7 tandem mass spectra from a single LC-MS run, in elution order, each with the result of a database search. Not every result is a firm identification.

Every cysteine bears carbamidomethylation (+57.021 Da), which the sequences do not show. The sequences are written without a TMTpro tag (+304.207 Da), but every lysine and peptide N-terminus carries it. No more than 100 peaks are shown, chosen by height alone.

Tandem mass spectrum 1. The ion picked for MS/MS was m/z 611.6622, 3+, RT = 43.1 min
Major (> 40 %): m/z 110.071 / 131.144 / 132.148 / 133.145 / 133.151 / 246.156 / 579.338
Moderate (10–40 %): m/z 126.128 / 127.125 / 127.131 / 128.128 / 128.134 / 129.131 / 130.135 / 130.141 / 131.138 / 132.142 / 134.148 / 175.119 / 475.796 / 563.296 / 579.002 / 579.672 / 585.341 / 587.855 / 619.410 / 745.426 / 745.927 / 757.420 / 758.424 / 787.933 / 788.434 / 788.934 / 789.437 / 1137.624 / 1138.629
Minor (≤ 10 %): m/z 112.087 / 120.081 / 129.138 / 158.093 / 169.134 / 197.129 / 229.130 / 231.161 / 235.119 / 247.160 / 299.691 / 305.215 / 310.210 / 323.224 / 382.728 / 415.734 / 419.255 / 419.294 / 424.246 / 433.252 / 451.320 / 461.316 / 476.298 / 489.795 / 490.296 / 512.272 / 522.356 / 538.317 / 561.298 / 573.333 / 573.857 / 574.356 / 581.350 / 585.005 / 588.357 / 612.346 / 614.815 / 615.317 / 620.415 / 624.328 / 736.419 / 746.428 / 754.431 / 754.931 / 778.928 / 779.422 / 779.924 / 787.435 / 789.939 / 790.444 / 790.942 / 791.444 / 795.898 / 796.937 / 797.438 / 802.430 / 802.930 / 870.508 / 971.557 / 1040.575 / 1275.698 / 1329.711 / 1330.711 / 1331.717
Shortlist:
  RHPS[+79.9663]TLPVISDAR (99%)
Identified fragments: 246.156 is y2, 131.144 is tag reporter, 132.148 is tag reporter, 110.071 is imm. H, 133.151 is tag reporter, 133.145 is tag reporter, 579.338 is parent-H3PO4^3 13C, 132.142 is tag reporter, 134.148 is tag reporter, 757.420 is y7, 130.141 is tag reporter, 131.138 is tag reporter, 127.125 is tag reporter, 126.128 is tag reporter, 579.002 is parent-H3PO4^3, 745.927 is b11-H3PO4^2 13C, 175.119 is y1, 745.426 is b11-H3PO4^2, 1137.624 is y11-H3PO4, 128.128 is tag reporter, 758.424 is y7 13C, 127.131 is tag reporter, 128.134 is tag reporter, 129.131 is tag reporter, 1138.629 is y11-H3PO4 13C, 130.135 is tag reporter, 579.672 is parent-H3PO4^3 13C2, 587.855 is b8-H3PO4^2, 382.728 is b4-H3PO4^2, 247.160 is y2 13C, 588.357 is b8-H3PO4^2 13C, 461.316 is b1, 581.350 is b2-NH3, 129.138 is tag reporter, 489.795 is b6-H3PO4^2, 971.557 is y9, 197.129 is int PV, 169.134 is int PV-CO, 433.252 is b5-H3PO4^2, 158.093 is y1-NH3, 561.298 is y5, 746.428 is b11-H3PO4^2 13C2, 310.210 is int LPV, 229.130 is y2-NH3, 235.119 is int HP, 1040.575 is y10-H3PO4, 870.508 is y8, 538.317 is b7-H3PO4^2, 305.215 is cleaved tag, 299.691 is b2^2, 112.087 is imm. R-NH3, 231.161 is b1^2, 490.296 is b6-H3PO4^2 13C, 512.272 is int PVISD

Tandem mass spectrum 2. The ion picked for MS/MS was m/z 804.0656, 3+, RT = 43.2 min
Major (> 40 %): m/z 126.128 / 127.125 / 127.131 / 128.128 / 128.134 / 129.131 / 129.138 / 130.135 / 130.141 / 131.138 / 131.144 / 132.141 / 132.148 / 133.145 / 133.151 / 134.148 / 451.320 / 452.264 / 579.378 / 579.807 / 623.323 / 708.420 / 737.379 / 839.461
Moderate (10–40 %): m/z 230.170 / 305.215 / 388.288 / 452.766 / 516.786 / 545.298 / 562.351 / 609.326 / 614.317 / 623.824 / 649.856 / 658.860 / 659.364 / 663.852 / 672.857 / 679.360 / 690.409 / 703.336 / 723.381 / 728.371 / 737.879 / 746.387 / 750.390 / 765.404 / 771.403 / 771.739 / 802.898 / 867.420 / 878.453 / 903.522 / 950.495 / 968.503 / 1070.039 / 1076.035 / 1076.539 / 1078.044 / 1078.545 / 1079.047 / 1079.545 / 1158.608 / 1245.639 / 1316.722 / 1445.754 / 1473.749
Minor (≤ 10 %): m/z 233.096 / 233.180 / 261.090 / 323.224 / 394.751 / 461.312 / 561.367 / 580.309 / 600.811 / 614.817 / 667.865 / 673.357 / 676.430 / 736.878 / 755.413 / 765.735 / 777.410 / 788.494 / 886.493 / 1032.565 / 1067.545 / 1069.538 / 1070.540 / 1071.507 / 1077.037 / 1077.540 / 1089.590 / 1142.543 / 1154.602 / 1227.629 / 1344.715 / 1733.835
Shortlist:
  RVVEDEGS[+79.9663]SVEMEQK (98%)
Identified fragments: 737.379 is b11-H3PO4^2, 130.135 is tag reporter, 129.131 is tag reporter, 451.320 is y1, 127.131 is tag reporter, 128.134 is tag reporter, 129.138 is tag reporter, 132.141 is tag reporter, 128.128 is tag reporter, 130.141 is tag reporter, 133.145 is tag reporter, 131.138 is tag reporter, 623.323 is b9-H3PO4^2, 127.125 is tag reporter, 126.128 is tag reporter, 131.144 is tag reporter, 452.264 is b5^2, 134.148 is tag reporter, 132.148 is tag reporter, 708.420 is y3, 133.151 is tag reporter, 579.378 is y2, 579.807 is b8-H3PO4^2, 839.461 is y4, 771.403 is parent-H3PO4^3, 903.522 is b5, 672.857 is b10-H3PO4^2, 968.503 is y5, 562.351 is y2-NH3, 737.879 is b11-H3PO4^2 13C, 1473.749 is b11-H3PO4, 305.215 is cleaved tag, 690.409 is y3-H2O, 771.739 is parent-H3PO4^3 13C, 1245.639 is b9-H3PO4, 867.420 is b13-H3PO4^2, 516.786 is b6^2, 623.824 is b9-H3PO4^2 13C, 950.495 is y5-H2O, 545.298 is b7^2, 1158.608 is b8-H3PO4, 452.766 is b5^2 13C, 673.357 is b10-H3PO4^2 13C, 561.367 is y2-H2O, 1032.565 is b6, 580.309 is b8-H3PO4^2 13C, 233.096 is int EM-CO, 1344.715 is b10-H3PO4, 1089.590 is b7, 886.493 is b5-NH3, 1733.835 is b13-H3PO4, 1154.602 is y7, 394.751 is b4^2, 261.090 is int EM, 788.494 is b4, 461.312 is b1

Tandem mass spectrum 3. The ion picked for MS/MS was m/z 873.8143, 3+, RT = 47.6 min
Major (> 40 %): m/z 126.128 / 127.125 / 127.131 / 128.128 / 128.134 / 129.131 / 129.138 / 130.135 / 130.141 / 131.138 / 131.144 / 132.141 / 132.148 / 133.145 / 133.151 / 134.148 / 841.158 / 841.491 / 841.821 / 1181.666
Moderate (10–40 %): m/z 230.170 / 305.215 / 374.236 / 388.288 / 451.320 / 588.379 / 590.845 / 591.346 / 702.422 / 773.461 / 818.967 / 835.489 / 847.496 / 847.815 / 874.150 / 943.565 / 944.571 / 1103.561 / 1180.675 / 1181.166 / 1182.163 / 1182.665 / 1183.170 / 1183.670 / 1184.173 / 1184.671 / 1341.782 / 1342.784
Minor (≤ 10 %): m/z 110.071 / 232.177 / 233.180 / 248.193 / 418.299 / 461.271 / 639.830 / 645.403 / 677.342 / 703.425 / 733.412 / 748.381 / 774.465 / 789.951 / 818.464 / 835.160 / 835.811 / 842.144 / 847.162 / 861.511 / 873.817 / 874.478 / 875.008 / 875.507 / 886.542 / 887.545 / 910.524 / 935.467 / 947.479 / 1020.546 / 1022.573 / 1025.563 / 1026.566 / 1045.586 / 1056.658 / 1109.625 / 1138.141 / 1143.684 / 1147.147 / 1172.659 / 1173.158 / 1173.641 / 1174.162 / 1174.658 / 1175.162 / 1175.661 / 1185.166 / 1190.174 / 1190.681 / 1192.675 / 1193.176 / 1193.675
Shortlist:
  S[+79.9663]SSEAKPTSLGLAGGHK (95%)
Identified fragments: 841.491 is parent-H3PO4^3 13C, 132.141 is tag reporter, 133.145 is tag reporter, 131.144 is tag reporter, 127.131 is tag reporter, 134.148 is tag reporter, 132.148 is tag reporter, 130.141 is tag reporter, 129.131 is tag reporter, 131.138 is tag reporter, 129.138 is tag reporter, 126.128 is tag reporter, 128.134 is tag reporter, 127.125 is tag reporter, 128.128 is tag reporter, 133.151 is tag reporter, 841.821 is parent-H3PO4^3 13C2, 841.158 is parent-H3PO4^3, 130.135 is tag reporter, 1341.782 is y11, 451.320 is y1, 702.422 is y4, 1342.784 is y11 13C, 943.565 is y7, 305.215 is cleaved tag, 773.461 is y5, 1180.675 is b6-H3PO4, 590.845 is b6-H3PO4^2, 588.379 is y2, 944.571 is y7 13C, 818.967 is b11-H3PO4^2 13C, 591.346 is b6-H3PO4^2 13C, 645.403 is y3, 703.425 is y4 13C, 774.465 is y5 13C, 818.464 is b11-H3PO4^2, 1143.684 is y9, 639.830 is b6^2, 677.342 is b4-H3PO4, 748.381 is b5-H3PO4, 910.524 is b13-H3PO4^2, 887.545 is y12^2, 886.542 is y6, 733.412 is b9-H3PO4^2, 1056.658 is y8, 873.817 is parent^3, 110.071 is imm. H, 789.951 is b10-H3PO4^2, 461.271 is b2-H3PO4

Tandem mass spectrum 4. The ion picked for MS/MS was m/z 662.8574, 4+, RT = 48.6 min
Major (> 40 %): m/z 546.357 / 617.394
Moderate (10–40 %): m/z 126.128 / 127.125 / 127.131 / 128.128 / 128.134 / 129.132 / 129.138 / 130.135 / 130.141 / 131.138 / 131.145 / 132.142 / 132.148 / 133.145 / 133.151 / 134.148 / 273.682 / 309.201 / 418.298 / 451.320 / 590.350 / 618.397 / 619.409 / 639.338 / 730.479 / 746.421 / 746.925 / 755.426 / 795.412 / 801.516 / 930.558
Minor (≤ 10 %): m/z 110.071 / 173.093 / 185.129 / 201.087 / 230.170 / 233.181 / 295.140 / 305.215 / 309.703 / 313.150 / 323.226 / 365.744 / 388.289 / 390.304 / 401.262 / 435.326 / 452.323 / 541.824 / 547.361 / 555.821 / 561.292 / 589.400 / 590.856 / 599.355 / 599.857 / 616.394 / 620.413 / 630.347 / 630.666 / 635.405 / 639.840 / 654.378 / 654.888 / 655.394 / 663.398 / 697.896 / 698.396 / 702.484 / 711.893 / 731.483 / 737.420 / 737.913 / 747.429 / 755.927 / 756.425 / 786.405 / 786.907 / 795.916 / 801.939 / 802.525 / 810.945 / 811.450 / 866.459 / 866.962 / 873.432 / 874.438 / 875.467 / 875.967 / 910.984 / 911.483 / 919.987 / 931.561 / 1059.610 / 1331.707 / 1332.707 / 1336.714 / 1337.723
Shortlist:
  LQALAEEPSQPHTRS[+79.9663]PAK (98%)
Identified fragments: 617.394 is b3, 546.357 is b2, 730.479 is b4, 746.421 is y11-H3PO4^2, 133.151 is tag reporter, 132.142 is tag reporter, 132.148 is tag reporter, 131.145 is tag reporter, 746.925 is y11-H3PO4^2 13C, 618.397 is b3 13C, 418.298 is b1, 127.131 is tag reporter, 131.138 is tag reporter, 590.350 is y8-H3PO4^2, 619.409 is y3, 133.145 is tag reporter, 128.134 is tag reporter, 801.516 is b5, 130.135 is tag reporter, 130.141 is tag reporter, 126.128 is tag reporter, 128.128 is tag reporter, 129.138 is tag reporter, 451.320 is y1, 129.132 is tag reporter, 134.148 is tag reporter, 127.125 is tag reporter, 639.338 is y8^2, 930.558 is b6, 795.412 is y11^2, 201.087 is int AE, 731.483 is b4 13C, 305.215 is cleaved tag, 590.856 is y8-H3PO4^2 13C, 547.361 is b2 13C, 589.400 is a3, 795.916 is y11^2 13C, 295.140 is int PSQ-H2O, 1059.610 is b7, 910.984 is y14-H3PO4^2, 639.840 is y8^2 13C, 810.945 is y12-H3PO4^2, 911.483 is y14-H3PO4^2 13C, 747.429 is y11-H3PO4^2 13C2, 313.150 is int PSQ, 811.450 is y12-H3PO4^2 13C, 802.525 is b5 13C, 875.467 is y13-H3PO4^2, 697.896 is y10-H3PO4^2, 702.484 is a4, 620.413 is y3 13C, 390.304 is a1, 110.071 is imm. H, 698.396 is y10-H3PO4^2 13C, 875.967 is y13-H3PO4^2 13C, 931.561 is b6 13C, 173.093 is int AE-CO, 185.129 is int AL, 541.824 is y7-H3PO4^2, 452.323 is y1 13C, 786.405 is y4, 654.378 is y9-H3PO4^2

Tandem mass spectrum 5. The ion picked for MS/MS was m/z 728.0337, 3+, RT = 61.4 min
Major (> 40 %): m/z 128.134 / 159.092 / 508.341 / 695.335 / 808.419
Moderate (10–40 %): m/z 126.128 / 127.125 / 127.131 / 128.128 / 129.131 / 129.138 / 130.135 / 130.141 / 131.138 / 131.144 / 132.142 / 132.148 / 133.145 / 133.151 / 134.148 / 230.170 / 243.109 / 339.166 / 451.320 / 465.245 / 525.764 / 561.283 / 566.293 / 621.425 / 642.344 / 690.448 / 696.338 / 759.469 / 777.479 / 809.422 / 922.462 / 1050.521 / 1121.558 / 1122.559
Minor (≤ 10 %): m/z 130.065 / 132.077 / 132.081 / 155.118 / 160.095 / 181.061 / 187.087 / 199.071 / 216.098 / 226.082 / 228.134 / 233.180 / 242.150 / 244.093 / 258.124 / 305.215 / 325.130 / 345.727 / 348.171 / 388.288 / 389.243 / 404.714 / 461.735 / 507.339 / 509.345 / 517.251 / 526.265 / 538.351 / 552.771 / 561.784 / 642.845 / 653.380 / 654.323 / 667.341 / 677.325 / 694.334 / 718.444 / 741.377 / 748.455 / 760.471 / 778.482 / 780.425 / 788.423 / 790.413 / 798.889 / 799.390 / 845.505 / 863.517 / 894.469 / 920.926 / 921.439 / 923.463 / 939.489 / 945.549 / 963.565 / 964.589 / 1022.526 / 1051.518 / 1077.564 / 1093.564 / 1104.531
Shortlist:
  CTELNQAWSS[+79.9663]LGK (95%)
Identified fragments: 508.341 is y2, 695.335 is b3, 159.092 is imm. W, 808.419 is b4, 128.134 is tag reporter, 1121.558 is b7, 129.131 is tag reporter, 130.135 is tag reporter, 128.128 is tag reporter, 129.138 is tag reporter, 127.131 is tag reporter, 922.462 is b5, 130.141 is tag reporter, 133.145 is tag reporter, 127.125 is tag reporter, 131.138 is tag reporter, 777.479 is y5-H3PO4, 132.142 is tag reporter, 126.128 is tag reporter, 134.148 is tag reporter, 1050.521 is b6, 132.148 is tag reporter, 451.320 is y1, 131.144 is tag reporter, 133.151 is tag reporter, 690.448 is y4-H3PO4, 621.425 is y3, 566.293 is b2, 465.245 is b1, 1122.559 is b7 13C, 696.338 is b3 13C, 243.109 is int NQ, 809.422 is b4 13C, 305.215 is cleaved tag, 509.345 is y2 13C, 923.463 is b5 13C, 1051.518 is b6 13C, 1104.531 is b7-NH3, 667.341 is a3, 228.134 is int LN, 780.425 is a4, 778.482 is y5-H3PO4 13C, 345.727 is y4-H3PO4^2, 963.565 is y6-H3PO4, 1022.526 is a6, 389.243 is y5-H3PO4^2, 790.413 is b4-H2O, 258.124 is int AW, 788.423 is y4, 1093.564 is a7, 160.095 is imm. W 13C, 894.469 is a5, 677.325 is b3-H2O

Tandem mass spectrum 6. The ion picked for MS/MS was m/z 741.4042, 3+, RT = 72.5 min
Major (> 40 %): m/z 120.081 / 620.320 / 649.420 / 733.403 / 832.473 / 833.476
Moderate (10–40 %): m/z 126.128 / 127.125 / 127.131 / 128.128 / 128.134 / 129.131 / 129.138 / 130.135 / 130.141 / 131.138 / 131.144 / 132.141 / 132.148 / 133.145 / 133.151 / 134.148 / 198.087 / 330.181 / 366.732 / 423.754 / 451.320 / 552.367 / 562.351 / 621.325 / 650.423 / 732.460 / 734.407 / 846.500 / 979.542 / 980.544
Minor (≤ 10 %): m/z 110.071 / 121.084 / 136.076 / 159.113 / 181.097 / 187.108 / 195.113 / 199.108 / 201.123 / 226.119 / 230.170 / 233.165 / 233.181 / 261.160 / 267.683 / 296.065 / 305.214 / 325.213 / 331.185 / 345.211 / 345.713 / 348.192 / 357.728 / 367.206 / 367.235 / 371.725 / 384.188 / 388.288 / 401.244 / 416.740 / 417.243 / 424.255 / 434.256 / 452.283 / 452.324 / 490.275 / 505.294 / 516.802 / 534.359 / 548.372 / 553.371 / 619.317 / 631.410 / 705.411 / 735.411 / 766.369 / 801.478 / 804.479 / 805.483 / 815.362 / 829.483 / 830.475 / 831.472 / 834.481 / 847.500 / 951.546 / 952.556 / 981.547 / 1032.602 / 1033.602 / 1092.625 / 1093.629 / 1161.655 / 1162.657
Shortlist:
  EADLVFISVNT[+79.9663]PTK (99%)
Identified fragments: 832.473 is b5, 733.403 is b4, 649.420 is y3, 120.081 is imm. F, 620.320 is b3, 833.476 is b5 13C, 979.542 is b6, 451.320 is y1, 734.407 is b4 13C, 132.148 is tag reporter, 134.148 is tag reporter, 133.145 is tag reporter, 552.367 is y2, 133.151 is tag reporter, 980.544 is b6 13C, 131.144 is tag reporter, 126.128 is tag reporter, 130.141 is tag reporter, 132.141 is tag reporter, 732.460 is y4-H3PO4, 127.125 is tag reporter, 128.134 is tag reporter, 846.500 is y5-H3PO4, 131.138 is tag reporter, 330.181 is int FIS-H2O, 127.131 is tag reporter, 129.131 is tag reporter, 423.754 is y5-H3PO4^2, 129.138 is tag reporter, 650.423 is y3 13C, 366.732 is y4-H3PO4^2, 128.128 is tag reporter, 621.325 is b3 13C, 130.135 is tag reporter, 325.213 is y3^2, 847.500 is y5-H3PO4 13C, 434.256 is b1, 804.479 is a5, 305.214 is cleaved tag, 1161.655 is b8-H2O, 452.324 is y1 13C, 1092.625 is b7, 1162.657 is b8-H2O 13C, 159.113 is int SV-CO, 233.165 is int FI-CO, 553.371 is y2 13C, 424.255 is y5-H3PO4^2 13C, 534.359 is y2-H2O, 1032.602 is y7-H3PO4, 805.483 is a5 13C, 834.481 is b5 13C2, 951.546 is a6, 505.294 is b2, 981.547 is b6 13C2, 1093.629 is b7 13C, 705.411 is a4, 367.235 is y4-H3PO4^2 13C, 121.084 is imm. F 13C, 631.410 is y3-H2O, 181.097 is int PT-H2O, 516.802 is y7-H3PO4^2, 348.192 is int FIS, 735.411 is b4 13C2, 261.160 is int FI, 201.123 is int IS, 296.065 is int NT[+79.9663], 952.556 is a6 13C, 199.108 is int PT, 1033.602 is y7-H3PO4 13C, 187.108 is int SV, 267.683 is y2-H2O^2, 331.185 is int FIS-H2O 13C

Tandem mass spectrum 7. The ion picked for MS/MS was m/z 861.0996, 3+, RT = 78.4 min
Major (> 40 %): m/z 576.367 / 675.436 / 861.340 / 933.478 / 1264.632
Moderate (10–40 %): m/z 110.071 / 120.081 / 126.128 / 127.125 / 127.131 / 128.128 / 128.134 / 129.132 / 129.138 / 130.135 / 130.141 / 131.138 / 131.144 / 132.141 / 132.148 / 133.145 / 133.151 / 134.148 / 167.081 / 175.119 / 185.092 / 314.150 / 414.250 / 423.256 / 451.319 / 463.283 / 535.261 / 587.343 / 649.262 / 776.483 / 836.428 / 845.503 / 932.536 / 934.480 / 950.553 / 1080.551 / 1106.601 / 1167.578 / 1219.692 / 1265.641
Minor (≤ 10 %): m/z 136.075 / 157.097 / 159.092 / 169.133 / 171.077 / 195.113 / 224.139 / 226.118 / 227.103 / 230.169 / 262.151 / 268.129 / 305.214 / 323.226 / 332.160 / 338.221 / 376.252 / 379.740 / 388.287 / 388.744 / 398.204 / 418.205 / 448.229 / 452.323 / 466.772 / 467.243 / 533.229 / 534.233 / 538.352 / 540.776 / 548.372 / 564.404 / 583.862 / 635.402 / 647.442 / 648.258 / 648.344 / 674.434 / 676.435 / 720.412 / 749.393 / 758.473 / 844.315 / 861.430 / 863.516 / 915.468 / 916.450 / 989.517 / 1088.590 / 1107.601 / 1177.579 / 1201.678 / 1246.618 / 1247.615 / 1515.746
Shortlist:
  SALVTSSSS[+79.9663]LPSFPSTLSWSR (40%)
  SALVTSS[+79.9663]SSLPSFPSTLSWSR (25%)
  SALVTSSS[+79.9663]SLPSFPSTLSWSR (25%)
  SALVTS[+79.9663]SSSLPSFPSTLSWSR (10%)
The doubt is over which residue is modified.
Identified fragments under the best match: 933.478 is y8, 1264.632 is y11, 675.436 is b4, 576.367 is b3, 1106.601 is b9-H3PO4, 776.483 is b5, 120.081 is imm. F, 132.148 is tag reporter, 128.134 is tag reporter, 131.144 is tag reporter, 133.145 is tag reporter, 167.081 is int PS-H2O, 132.141 is tag reporter, 130.135 is tag reporter, 128.128 is tag reporter, 1265.641 is y11 13C, 133.151 is tag reporter, 134.148 is tag reporter, 129.132 is tag reporter, 130.141 is tag reporter, 1167.578 is y10, 836.428 is y7, 131.138 is tag reporter, 126.128 is tag reporter, 1080.551 is y9, 934.480 is y8 13C, 129.138 is tag reporter, 127.131 is tag reporter, 127.125 is tag reporter, 535.261 is y4, 185.092 is int PS, 932.536 is b7-H2O, 845.503 is b6-H2O, 950.553 is b7, 1219.692 is b10-H3PO4, 314.150 is int PSF-H2O, 463.283 is b2, 175.119 is y1, 548.372 is a3, 157.097 is int PS-CO, 758.473 is b5-H2O, 676.435 is b4 13C, 749.393 is y6, 305.214 is cleaved tag, 648.344 is y5, 863.516 is b6, 159.092 is imm. W, 467.243 is y8^2, 448.229 is y3, 1246.618 is y11-H2O, 915.468 is y8-H2O, 1247.615 is y11-H2O 13C, 332.160 is int PSF, 647.442 is a4, 262.151 is y2, 1107.601 is b9-H3PO4 13C, 540.776 is y9^2, 916.450 is y8-NH3

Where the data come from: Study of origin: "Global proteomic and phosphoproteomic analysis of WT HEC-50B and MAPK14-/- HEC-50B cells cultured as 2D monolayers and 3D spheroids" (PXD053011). This one is from Homo sapiens. Experimental condition: strain: HEC-50B; material: cells; time: 12 days culture; extract: phosphopeptides (Fe-NTA enrichment); mixed conditions: wild type and MAPK14 knockout, 2D monolayer and 3D spheroid; fraction: 1. Proteins were cut into peptides with trypsin. Peptides were fragmented with HCD and the spectra were recorded on Orbitrap Exploris 480.